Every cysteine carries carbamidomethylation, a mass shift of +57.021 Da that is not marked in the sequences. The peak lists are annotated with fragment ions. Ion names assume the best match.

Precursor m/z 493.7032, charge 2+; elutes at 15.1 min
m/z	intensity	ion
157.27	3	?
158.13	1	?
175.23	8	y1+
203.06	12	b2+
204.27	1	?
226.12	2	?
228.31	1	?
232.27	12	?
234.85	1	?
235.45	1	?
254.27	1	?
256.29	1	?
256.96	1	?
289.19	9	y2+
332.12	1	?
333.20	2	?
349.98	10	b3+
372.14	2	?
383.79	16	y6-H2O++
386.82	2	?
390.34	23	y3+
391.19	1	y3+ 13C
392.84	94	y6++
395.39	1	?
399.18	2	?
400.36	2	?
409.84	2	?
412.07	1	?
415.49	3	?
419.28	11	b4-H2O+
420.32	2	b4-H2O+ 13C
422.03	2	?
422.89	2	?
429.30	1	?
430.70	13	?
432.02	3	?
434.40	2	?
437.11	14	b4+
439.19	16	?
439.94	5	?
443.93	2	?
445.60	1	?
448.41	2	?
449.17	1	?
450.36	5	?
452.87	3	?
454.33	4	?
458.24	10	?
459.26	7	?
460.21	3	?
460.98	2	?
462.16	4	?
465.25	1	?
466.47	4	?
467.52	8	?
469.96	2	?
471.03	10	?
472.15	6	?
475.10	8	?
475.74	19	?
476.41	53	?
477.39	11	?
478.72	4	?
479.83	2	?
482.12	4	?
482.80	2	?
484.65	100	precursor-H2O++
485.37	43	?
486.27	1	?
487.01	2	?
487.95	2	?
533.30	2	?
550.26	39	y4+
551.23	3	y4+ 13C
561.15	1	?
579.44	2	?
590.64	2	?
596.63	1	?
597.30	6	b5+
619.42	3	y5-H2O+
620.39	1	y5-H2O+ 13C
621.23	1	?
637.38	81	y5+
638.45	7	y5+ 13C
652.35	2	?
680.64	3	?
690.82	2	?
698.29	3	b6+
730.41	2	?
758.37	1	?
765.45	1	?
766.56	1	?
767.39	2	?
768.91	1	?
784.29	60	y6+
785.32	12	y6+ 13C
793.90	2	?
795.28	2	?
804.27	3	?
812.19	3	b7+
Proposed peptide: SDFSCTNR
Estimated confidence: almost certain, 99%
Other contenders: none in contention
Modifications: only the fixed ones
Error: -0.5 ppm
Bond coverage: 6 of 7
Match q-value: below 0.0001
Neutral mass: 985.392 Da

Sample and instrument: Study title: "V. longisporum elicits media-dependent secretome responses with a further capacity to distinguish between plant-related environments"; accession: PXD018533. Source organism: Verticillium longisporum. Digestion of the proteins employed trypsin. Fragmentation by CID; spectra measured on LTQ Orbitrap Velos. The fragment scans are low resolution (about ±0.5 m/z).